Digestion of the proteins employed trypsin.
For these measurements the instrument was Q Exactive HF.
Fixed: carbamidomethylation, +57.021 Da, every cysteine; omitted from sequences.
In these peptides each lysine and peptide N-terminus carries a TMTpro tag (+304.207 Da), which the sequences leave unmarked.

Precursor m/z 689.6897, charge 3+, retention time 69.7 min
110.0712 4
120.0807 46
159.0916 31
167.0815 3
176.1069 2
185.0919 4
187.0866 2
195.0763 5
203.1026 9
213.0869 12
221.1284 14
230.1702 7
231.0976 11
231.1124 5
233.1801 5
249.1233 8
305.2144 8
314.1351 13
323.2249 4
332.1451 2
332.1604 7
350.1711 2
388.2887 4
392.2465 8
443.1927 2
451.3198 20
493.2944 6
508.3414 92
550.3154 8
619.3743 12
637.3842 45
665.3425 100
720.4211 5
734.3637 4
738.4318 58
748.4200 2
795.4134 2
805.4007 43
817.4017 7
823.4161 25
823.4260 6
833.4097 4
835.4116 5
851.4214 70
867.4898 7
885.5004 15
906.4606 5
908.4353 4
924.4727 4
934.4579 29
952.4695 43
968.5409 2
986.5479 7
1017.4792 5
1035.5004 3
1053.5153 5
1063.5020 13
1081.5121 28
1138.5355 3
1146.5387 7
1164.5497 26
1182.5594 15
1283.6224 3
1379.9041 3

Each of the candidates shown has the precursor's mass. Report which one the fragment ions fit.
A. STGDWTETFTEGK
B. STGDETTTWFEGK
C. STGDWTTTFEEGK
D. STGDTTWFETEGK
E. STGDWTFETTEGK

Best fit: A

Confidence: secure, 99%
Matched peaks: 665.3425 is b4+, 508.3414 is y2+, 851.4214 is b5+, 738.4318 is y4+, 120.0807 is imm(F), 637.3842 is y3+, 952.4695 is b6+, 159.0916 is imm(W), 934.4579 is b6-H2O+, 1081.5121 is b7+, 1164.5497 is b8-H2O+, 451.3198 is y1+, 885.5004 is y5+, 1182.5594 is b8+, 221.1284 is int TF-CO, 314.1351 is int TET-H2O, 1063.5020 is b7-H2O+, 213.0869 is int TE-H2O, 619.3743 is y3-H2O+, 231.0976 is int TE, 203.1026 is int TE-CO, 305.2144 is cleaved tag, 550.3154 is b3+, 392.2465 is b1+, 249.1233 is int TF, 867.4898 is y5-H2O+, 332.1604 is int TFT-H2O, 986.5479 is y6+, 493.2944 is b2+, 823.4260 is a5+, 1053.5153 is a7+, 231.1124 is int TF-H2O, 720.4211 is y4-H2O+, 833.4097 is b5-H2O+, 924.4727 is a6+, 350.1711 is int TFT, 332.1451 is int TET, 968.5409 is y6-H2O+